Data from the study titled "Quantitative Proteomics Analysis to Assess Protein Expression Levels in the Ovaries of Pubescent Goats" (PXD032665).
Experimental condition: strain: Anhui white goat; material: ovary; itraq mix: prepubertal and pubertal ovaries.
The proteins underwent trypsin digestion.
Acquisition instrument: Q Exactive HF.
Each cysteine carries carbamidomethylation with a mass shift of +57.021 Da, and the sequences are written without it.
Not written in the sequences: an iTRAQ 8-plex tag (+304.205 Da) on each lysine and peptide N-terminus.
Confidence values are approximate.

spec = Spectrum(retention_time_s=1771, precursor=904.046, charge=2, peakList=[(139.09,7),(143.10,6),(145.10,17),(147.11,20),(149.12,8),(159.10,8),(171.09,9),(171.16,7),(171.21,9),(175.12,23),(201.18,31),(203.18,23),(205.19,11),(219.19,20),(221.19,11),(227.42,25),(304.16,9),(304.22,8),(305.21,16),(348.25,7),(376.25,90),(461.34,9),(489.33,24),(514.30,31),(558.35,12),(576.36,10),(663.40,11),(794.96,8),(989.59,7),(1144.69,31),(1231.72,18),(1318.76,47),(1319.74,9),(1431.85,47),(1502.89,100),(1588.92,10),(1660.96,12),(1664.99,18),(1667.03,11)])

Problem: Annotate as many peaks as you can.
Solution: 175.12 y1+, 304.16 y2+, 514.30 y4+, 1144.69 y7+, 1231.72 y8+, 1318.76 y9+, 1431.85 y10+, 376.25 b1+, 489.33 b2+, 576.36 b3+, 663.40 b4+, 558.35 b3-H2O+, 348.25 a1+, 461.34 a2+, 305.21 whole tag

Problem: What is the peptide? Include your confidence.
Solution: ALSSPTKPIER (confidence 0.99)